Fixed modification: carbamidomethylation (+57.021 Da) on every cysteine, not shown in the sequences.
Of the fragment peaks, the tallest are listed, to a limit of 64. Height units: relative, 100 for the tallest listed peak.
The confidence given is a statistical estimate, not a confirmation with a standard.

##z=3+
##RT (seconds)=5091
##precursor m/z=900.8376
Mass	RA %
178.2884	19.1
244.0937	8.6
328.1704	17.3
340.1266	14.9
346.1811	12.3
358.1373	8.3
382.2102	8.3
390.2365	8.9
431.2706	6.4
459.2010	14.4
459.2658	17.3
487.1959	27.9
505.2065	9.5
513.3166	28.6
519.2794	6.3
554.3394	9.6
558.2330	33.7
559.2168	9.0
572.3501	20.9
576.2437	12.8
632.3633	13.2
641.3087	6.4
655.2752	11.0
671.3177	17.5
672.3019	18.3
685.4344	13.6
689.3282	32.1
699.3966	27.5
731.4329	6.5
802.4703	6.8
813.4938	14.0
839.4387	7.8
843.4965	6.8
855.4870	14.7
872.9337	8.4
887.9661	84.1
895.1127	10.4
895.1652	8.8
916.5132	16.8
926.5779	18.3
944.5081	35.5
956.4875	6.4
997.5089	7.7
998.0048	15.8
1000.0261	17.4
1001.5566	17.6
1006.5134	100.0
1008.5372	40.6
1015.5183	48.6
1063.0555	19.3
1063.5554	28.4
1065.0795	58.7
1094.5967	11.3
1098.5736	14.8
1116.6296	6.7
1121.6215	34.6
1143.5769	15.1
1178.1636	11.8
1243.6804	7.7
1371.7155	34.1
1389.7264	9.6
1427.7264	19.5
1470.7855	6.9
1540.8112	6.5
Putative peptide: LTMLLLQLPHIGQVQCGVWPAAVR (confidence 99%)
Formula: C123H202N34O30S2; Backbone bonds with an ion: 15 of 23; Protein match: Aspartate--ammonia ligase (asnA, P63624); Position in protein: 300-323; Order not shown by the fragments: L1-T2, G12-V14, G17-V18, P20-R24
Peak labels: 513.3166 is y5, 699.3966 is y6, 855.4870 is y8, 1015.5183 is y9, 1143.5769 is y10, 1427.7264 is y13, 1540.8112 is y14, 839.4387 is y15^2+, 887.9661 is y16^2+, 944.5081 is y17^2+, 1008.5372 is y18^2+, 1065.0795 is y19^2+, 1121.6215 is y20^2+, 1178.1636 is y21^2+, 1243.6804 is y22^2+, 346.1811 is b3, 459.2658 is b4, 572.3501 is b5, 685.4344 is b6, 813.4938 is b7, 926.5779 is b8, 843.4965 is b15^2+, 1001.5566 is b18^2+, 1094.5967 is b19^2+, 1000.0261 is y18-NH3^2+, 328.1704 is b3-H2O, 554.3394 is b5-H2O, 431.2706 is a4, 895.1652 is prec-NH3^3+

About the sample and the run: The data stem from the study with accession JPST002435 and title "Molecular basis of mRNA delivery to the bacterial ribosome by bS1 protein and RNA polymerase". Material from Escherichia coli was analysed. Protease for the digest: trypsin. Data were collected with HCD fragmentation on Orbitrap Fusion Lumos.